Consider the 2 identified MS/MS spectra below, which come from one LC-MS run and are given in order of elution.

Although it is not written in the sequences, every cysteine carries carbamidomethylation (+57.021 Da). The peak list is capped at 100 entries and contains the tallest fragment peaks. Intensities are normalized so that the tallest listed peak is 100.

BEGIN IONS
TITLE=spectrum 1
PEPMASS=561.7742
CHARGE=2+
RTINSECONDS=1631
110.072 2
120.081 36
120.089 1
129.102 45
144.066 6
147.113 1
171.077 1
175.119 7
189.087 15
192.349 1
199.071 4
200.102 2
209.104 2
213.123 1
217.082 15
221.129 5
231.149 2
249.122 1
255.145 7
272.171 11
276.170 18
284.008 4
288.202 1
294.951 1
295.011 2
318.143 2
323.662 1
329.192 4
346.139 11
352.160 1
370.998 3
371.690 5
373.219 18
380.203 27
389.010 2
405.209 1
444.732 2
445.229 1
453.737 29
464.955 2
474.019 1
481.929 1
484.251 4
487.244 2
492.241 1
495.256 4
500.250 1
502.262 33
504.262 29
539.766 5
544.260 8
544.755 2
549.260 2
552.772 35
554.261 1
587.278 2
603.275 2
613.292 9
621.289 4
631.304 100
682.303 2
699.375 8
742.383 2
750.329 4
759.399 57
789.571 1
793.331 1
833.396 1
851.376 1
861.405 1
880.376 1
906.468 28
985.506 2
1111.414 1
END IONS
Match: DTFKEETPR
Confidence in the match: near certain, 99%
Not ruled out: none in contention
Monoisotopic mass: 1121.5353 Da
Source protein: DDB1- and CUL4-associated factor 5 (DCAF5, Q96JK2)
Observed mass: 1121.534 Da
Explained peaks: 631.304 (y5), 759.399 (y6), 120.081 (F immonium), 552.772 (parent-H2O²⁺), 502.262 (y4), 453.737 (y7²⁺), 504.262 (y8²⁺), 906.468 (y7), 380.203 (y6²⁺), 373.219 (y3), 276.170 (int FK), 189.087 (a2), 217.082 (b2), 346.139 (b3-H2O), 272.171 (y2), 613.292 (y5-H2O), 175.119 (y1), 255.145 (y2-NH3), 221.129 (int TF-CO), 371.690 (y6-NH3²⁺), 199.071 (b2-H2O), 495.256 (y8-H2O²⁺), 484.251 (y4-H2O), 750.329 (b6), 621.289 (b5), 603.275 (b5-H2O), 444.732 (y7-H2O²⁺), 492.241 (b4), 851.376 (b7), 445.229 (y7-NH3²⁺), 249.122 (int TF)

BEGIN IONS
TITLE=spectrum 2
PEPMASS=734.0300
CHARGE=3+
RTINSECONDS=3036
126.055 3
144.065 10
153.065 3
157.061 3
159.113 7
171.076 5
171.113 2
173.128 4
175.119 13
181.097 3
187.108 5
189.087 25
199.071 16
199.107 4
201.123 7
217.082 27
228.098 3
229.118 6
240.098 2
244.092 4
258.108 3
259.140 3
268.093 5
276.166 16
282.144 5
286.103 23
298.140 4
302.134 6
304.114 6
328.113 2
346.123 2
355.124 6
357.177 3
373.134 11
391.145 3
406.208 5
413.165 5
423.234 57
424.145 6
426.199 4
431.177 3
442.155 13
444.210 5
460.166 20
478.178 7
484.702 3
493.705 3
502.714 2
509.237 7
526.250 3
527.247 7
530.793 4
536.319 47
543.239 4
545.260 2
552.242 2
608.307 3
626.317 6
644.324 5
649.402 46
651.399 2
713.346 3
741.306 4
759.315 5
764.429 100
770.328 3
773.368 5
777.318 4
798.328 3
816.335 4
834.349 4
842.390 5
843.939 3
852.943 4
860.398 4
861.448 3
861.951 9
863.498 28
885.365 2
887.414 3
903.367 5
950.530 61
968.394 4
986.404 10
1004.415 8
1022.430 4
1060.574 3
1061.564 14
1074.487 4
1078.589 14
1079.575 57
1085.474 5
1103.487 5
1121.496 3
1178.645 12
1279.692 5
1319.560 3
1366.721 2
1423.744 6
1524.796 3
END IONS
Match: DTSSSPTTGSTVQ(deam)SVDLIFTR
Confidence in the match: very likely, 90%
Not ruled out: none in contention
Monoisotopic mass: 2199.0543 Da
Source protein: RWD domain-containing protein 2B (RWDD2B, P57060)
Observed mass: 2199.068 Da
Explained peaks: 764.429 (y6), 950.530 (y8), 423.234 (y3), 1079.575 (y9), 536.319 (y4), 649.402 (y5), 863.498 (y7), 217.082 (b2), 189.087 (a2), 286.103 (b3-H2O), 460.166 (b5-H2O), 199.071 (b2-H2O), 276.166 (y2), 1061.564 (y9-H2O), 175.119 (y1), 1178.645 (y10), 373.134 (b4-H2O), 861.951 (y16²⁺), 1004.415 (b11-H2O), 159.113 (int SV-CO), 478.178 (b5), 201.123 (int TV), 229.118 (int VQ(deam)), 1423.744 (y13), 302.134 (int SVD), 304.114 (b3), 1279.692 (y11), 444.210 (int PTTGS), 1103.487 (b12-H2O), 406.208 (y3-NH3), 903.367 (b10-H2O), 759.315 (b8-H2O), 187.108 (int SV), 199.107 (int PT), 816.335 (b9-H2O), 852.943 (y16-H2O²⁺), 834.349 (b9), 1022.430 (b11), 777.318 (b8), 173.128 (int TV-CO), 357.177 (int PTTG), 1319.560 (b14-H2O), 1524.796 (y14), 181.097 (int PT-H2O), 1121.496 (b12), 259.140 (y2-NH3), 431.177 (int Q(deam)SVD), 391.145 (b4), 545.260 (int PTTGST), 1366.721 (y12), 171.113 (int PT-CO)

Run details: Derived from Homo sapiens. The digest was prepared with trypsin. Fragmentation = HCD.